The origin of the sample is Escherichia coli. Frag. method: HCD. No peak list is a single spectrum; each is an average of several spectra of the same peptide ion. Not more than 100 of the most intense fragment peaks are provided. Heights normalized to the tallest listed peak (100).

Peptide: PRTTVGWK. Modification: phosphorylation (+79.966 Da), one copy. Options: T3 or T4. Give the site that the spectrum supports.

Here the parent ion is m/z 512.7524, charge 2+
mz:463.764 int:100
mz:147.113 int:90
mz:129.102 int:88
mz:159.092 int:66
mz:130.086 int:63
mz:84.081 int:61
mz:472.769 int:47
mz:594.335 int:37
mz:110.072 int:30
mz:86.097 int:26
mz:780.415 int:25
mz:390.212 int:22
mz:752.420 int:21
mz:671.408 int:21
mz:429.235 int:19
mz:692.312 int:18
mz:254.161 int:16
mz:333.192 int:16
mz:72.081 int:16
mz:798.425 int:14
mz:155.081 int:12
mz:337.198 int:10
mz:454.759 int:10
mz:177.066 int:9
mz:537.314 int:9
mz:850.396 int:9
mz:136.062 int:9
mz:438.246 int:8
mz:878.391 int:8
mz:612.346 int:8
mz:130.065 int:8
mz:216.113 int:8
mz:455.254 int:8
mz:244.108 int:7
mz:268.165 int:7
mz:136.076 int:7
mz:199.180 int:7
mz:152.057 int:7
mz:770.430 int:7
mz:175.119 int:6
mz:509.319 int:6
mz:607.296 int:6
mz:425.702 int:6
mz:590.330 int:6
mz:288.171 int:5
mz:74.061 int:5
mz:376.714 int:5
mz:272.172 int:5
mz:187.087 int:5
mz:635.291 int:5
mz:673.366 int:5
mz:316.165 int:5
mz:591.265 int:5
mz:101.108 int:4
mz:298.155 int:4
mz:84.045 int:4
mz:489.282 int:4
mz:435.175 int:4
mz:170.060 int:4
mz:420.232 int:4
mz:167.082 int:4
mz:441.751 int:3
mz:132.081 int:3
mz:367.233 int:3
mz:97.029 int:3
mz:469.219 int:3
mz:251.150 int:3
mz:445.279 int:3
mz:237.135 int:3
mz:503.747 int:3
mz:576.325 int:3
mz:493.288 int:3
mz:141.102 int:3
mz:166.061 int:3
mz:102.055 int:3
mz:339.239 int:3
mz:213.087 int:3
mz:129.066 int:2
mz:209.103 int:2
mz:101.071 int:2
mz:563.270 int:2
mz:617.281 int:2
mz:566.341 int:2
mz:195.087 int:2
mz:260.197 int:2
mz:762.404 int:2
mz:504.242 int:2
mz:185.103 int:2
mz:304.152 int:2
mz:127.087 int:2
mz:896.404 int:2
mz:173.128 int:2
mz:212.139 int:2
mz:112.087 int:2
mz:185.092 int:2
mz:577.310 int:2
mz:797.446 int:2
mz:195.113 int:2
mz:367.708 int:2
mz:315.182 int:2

On the basis of b3 at 435.175 and y5 at 590.330, the site that fits is T3, not T4. So it is T3: PRT[Phospho]TVGWK.

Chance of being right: 98%
Peak annotations: 72.081 is imm. V | 74.061 is imm. T | 84.081 is imm. K-NH3 | 101.108 is imm. K | 112.087 is imm. R-NH3 | 129.102 is y1-H2O | 130.086 is y1-NH3 | 147.113 is y1 | 159.092 is imm. W | 216.113 is internal GW-CO | 237.135 is b2-NH3 | 244.108 is internal GW | 254.161 is b2 | 315.182 is y2-H2O | 316.165 is y2-NH3 | 333.192 is y2 | 337.198 is b3-H3PO4 | 390.212 is y3 | 435.175 is b3 | 438.246 is b4-H3PO4 | 463.764 is p-H3PO4++ | 489.282 is y4 | 503.747 is p-H2O++ | 504.242 is p-NH3++ | 537.314 is b5-H3PO4 | 590.330 is y5 | 594.335 is b6-H3PO4 | 607.296 is a5 | 617.281 is b5-H2O | 635.291 is b5 | 673.366 is y6-H3PO4 | 692.312 is b6 | 780.415 is b7-H3PO4 | 850.396 is a7 | 878.391 is b7